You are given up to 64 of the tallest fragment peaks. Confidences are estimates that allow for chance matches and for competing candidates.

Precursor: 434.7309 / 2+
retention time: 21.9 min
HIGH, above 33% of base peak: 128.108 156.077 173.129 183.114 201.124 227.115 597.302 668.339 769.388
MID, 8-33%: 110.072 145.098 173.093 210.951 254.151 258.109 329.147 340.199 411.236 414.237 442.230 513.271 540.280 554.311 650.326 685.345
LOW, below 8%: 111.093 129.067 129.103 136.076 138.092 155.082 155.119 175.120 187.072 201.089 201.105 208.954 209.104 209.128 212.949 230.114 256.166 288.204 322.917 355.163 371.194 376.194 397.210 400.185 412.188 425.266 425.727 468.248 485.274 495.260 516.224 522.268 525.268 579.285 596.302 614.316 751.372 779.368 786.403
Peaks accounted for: y1 (156.077), y2 (227.115), y3 (340.199), y4 (411.236), y5 (540.280), y6 (597.302), y7 (668.339), y8 (769.388), b2 (201.124), y2-H2O (209.104), y5-H2O (522.268), y6-H2O (579.285), y7-H2O (650.326), y8-H2O (751.372), y8-H2O++ (376.194), b2-H2O (183.114), b3-H2O (254.151), a2 (173.129), p-H2O++ (425.727), int AG (129.067), int TA-CO (145.098), int TA-H2O (155.082), int TA (173.093), int GE (187.072), int EA (201.089), int TAG (230.114), int ALA (256.166), int AGE (258.109), int AGEA (329.147), int GEAL (371.194), H immonium (110.072)
Leading candidate: VTAGEALAH - high, 99%
PTMs: none
Elemental formula: C37H61N11O13
Monoisotopic mass: 867.4450 Da
Precursor error: +2.5 ppm
Backbone bonds with an ion: 8 of 8
Species: Homo sapiens

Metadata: The analysed material came from Homo sapiens. The spectra were recorded with HCD fragmentation.